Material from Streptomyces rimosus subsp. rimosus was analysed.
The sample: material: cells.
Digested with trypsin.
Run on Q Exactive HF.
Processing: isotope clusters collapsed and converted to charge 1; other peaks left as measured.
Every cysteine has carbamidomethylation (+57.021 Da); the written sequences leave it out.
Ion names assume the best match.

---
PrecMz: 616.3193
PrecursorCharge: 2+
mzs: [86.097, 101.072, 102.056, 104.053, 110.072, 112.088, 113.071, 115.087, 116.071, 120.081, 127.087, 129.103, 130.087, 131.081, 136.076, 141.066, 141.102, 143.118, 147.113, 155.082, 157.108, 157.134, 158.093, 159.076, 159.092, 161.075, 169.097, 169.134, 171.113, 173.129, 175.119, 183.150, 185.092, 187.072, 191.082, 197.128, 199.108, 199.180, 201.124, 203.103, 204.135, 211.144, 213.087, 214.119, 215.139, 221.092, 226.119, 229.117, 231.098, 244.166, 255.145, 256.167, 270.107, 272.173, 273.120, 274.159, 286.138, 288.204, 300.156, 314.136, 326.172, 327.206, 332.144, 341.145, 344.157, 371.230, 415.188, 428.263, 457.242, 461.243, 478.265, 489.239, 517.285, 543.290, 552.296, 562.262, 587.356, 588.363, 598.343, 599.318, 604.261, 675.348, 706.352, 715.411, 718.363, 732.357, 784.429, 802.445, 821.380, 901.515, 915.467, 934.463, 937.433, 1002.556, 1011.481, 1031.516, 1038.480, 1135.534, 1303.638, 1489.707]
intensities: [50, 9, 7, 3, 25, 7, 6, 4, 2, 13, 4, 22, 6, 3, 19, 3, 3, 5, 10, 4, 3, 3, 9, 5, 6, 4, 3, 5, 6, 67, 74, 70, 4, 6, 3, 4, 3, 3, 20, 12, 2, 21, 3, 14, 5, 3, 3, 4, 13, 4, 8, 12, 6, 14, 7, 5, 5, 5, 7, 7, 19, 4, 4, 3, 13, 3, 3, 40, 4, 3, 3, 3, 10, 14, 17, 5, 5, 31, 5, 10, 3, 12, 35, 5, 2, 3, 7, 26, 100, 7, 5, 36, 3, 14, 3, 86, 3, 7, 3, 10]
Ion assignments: 175.119 is y1 +R | 272.173 is y2 +P | 428.263 is y4 +GV | 543.290 is y5 +D | 706.352 is y6 +Y | 821.380 is y7 +D | 934.463 is y8 +I | 1031.516 is y9 +P | 201.124 is b2 +TV | 157.108 is y1-H2O | 158.093 is y1-NH3 | 255.145 is y2-NH3 | 173.129 is a2 | 169.134 is VP-CO internal | 183.150 is PI-CO internal | 197.128 is VP internal | 211.144 is PI internal | 229.117 is ID internal | 326.172 is PID internal | 604.261 is PIDYD internal | 86.097 is imm L/I | 112.088 is imm R-NH3 | 136.076 is imm Y
Putative peptide: TVPIDYDGVPR
Probability correct: 99%
Elemental formula: C55H86N14O18 | Calculated monoisotopic mass: 1230.6245 Da | Precursor mass error: -0.3 ppm | Matched intensity: 58% | Protein match: Dihydrolipoyl dehydrogenase (pdhD, A0ABY3Z8M6) | Position in protein: 333-343 | Taxon: Streptomyces rimosus | Observed mass: 1230.624 Da | Stretches of unproven order: T1-V2, G8-V9